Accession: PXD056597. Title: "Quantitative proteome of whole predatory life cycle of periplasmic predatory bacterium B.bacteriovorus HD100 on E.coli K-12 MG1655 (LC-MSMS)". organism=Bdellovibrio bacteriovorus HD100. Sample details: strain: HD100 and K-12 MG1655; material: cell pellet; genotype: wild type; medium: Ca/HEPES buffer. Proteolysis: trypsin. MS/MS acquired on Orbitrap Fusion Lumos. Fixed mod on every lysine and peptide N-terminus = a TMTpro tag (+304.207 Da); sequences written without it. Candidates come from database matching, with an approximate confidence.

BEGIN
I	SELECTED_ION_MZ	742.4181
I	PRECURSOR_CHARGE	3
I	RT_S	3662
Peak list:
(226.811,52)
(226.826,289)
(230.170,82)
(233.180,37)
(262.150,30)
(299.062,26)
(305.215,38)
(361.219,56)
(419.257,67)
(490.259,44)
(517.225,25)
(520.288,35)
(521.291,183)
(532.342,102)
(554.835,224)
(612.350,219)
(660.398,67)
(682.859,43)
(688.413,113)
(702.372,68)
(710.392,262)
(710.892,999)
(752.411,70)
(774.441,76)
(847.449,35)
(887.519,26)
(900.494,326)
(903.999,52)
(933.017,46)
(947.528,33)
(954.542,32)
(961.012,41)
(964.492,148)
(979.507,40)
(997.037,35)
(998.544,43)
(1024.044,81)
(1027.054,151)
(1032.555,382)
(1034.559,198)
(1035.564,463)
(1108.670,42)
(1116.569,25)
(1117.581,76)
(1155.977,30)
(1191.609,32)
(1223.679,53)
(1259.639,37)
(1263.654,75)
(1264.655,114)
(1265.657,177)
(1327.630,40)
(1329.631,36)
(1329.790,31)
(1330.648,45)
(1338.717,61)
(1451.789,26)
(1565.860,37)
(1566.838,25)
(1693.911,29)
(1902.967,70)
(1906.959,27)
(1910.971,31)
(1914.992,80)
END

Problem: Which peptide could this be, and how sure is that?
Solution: NLQNLDDVSKEVSR
Conf.: 0.99

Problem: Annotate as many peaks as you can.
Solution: {"262.150": "y2", "305.215": "intact tag", "361.219": "y3", "419.257": "b1", "490.259": "y4", "532.342": "b2", "554.835": "y7++", "612.350": "y8++", "660.398": "b3", "774.441": "b4", "847.449": "y12++", "887.519": "b5", "903.999": "y13++", "933.017": "b11++", "1108.670": "y7", "1117.581": "b7", "1223.679": "y8", "1338.717": "y9", "1451.789": "y10", "1565.860": "y11", "1693.911": "y12"}

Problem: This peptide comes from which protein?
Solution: Peptidase C39-like domain-containing protein (Bd1053, Q6MP16), residues 199 to 212.

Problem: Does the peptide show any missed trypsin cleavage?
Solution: The peptide has 1, after K10.

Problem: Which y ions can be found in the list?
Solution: y2, y3, y4, y7, y8, y9, y10, y11, y12 and y13.

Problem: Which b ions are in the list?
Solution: b1, b2, b3, b4, b5, b7 and b11.